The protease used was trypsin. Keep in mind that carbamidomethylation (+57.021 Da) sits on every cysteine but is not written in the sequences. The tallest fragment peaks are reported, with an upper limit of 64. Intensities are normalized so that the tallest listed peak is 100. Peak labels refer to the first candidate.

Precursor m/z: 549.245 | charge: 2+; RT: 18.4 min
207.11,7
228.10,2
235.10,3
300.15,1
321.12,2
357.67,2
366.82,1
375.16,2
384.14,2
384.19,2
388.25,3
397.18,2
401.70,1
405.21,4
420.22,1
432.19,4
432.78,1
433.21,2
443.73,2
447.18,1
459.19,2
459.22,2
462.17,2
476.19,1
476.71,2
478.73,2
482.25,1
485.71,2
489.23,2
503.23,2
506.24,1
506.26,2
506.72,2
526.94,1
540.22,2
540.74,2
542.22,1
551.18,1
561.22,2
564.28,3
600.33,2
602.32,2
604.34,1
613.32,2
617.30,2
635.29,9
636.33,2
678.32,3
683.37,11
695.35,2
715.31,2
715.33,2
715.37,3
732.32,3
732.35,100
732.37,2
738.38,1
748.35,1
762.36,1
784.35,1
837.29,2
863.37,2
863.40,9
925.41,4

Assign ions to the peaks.
405.21 [y3], 506.26 [y4], 635.29 [y5], 732.35 [y6], 863.40 [y7], 432.19 [y7^2], 489.23 [y4-17], 715.33 [y6-17], 357.67 [y6-18^2], 207.11 [a2], 540.74 [p-17^2]

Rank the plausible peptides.
SFMPETTER
Match confidence: 0.98

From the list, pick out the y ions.
y3, y4, y5, y6 and y7.

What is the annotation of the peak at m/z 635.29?
For m/z 635.29, the assignment is y5: the last 5 residues (ETTER), charge 1+.